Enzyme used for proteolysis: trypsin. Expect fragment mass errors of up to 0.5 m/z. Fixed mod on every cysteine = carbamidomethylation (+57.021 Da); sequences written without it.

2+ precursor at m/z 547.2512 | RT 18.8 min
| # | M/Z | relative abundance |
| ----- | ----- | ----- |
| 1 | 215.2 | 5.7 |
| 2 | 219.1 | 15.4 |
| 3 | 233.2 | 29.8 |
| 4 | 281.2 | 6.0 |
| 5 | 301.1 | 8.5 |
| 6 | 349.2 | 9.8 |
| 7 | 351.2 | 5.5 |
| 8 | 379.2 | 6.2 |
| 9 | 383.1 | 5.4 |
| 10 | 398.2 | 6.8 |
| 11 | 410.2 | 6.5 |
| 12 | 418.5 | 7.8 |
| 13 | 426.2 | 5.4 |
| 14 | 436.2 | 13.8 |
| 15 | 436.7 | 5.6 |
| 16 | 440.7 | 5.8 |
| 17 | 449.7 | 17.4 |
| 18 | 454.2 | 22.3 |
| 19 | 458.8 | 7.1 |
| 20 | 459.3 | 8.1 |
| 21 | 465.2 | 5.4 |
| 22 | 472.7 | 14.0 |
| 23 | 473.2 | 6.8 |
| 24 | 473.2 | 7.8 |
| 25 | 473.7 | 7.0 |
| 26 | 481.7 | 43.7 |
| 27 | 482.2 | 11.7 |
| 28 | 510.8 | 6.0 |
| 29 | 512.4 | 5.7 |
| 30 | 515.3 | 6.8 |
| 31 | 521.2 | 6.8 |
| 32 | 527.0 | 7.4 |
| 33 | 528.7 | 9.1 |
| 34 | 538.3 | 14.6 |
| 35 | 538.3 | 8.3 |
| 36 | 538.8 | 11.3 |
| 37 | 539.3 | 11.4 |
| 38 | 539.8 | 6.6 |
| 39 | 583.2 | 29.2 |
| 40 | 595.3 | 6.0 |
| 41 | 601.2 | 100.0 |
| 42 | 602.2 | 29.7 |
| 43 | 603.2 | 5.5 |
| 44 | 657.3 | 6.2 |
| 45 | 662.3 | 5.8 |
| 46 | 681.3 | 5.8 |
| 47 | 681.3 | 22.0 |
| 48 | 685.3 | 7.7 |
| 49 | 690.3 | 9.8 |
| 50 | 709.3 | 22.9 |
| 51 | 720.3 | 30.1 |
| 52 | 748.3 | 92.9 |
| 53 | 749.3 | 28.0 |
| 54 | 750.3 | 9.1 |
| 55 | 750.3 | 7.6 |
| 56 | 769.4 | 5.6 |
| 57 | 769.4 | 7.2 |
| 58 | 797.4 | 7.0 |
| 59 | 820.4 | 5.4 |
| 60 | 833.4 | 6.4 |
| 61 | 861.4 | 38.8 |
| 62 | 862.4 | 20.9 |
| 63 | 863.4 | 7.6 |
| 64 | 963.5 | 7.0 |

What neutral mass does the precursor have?
By the relation M = (m/z − 1.00728) × 2, M is 1092.488 Da.

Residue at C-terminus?
Leucine or isoleucine, written L/I.

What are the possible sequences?
HNDSM(ox)FLTL
Match probability: 98%
Other possibilities: none in contention

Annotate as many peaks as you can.
233.2 y2, 454.2 b4, 601.2 b5, 301.1 b5++, 748.3 b6, 861.4 b7, 481.7 b8++, 215.2 y2-H2O, 709.3 y6-H2O, 349.2 b3-H2O, 436.2 b4-H2O, 583.2 b5-H2O, 426.2 a4, 720.3 a6, 833.4 a7, 538.3 precursor-H2O++, 602.2 b5 13C, 749.3 b6 13C, 862.4 b7 13C

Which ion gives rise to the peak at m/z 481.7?
m/z 481.7 is identified as b8++, representing the first 8 residues (HNDSMFLT), charge 2+.